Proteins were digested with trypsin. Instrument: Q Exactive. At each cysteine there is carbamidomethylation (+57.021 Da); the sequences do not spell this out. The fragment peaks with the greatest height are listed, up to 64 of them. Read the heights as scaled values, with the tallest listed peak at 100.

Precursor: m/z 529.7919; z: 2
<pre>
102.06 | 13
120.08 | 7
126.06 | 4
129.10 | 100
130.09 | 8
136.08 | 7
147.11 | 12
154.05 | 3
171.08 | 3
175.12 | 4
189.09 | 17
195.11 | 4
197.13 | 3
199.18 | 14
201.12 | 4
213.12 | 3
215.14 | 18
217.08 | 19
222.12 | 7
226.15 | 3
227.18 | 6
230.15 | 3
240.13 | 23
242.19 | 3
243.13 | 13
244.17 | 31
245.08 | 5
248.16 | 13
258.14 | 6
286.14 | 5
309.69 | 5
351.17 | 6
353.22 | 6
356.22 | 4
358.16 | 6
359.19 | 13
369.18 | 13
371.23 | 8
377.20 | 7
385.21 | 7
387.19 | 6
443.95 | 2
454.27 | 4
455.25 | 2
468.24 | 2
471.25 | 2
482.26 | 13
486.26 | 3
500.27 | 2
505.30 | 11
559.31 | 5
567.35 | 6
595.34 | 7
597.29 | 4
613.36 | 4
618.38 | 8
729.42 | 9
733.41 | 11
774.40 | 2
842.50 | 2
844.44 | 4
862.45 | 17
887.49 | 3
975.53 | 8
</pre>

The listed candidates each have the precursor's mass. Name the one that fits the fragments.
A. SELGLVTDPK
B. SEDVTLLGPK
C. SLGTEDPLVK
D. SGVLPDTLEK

SELGLVTDPK, listed as A. Per candidate, the matched b and y ions number 9 for A, 4 for B, 4 for C and 2 for D.

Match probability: 99%
Fragment matches:
102.06: imm(E)
129.10: y1-18
130.09: y1-17
147.11: y1
189.09: a2
217.08: b2
226.15: y2-18
244.17: y2
359.19: y3
369.18: b4-18
371.23: internal-GLVT
387.19: b4
482.26: b5-18
500.27: b5
559.31: y5
729.42: y7
842.50: y8
Probably co-isolated: EKELLIEDLKETK (3+), giving y2 248.16, b2 258.14, y3 377.20, y4 505.30, b5 613.36, y5 618.38, y6 733.41, y7 862.45, y8 975.53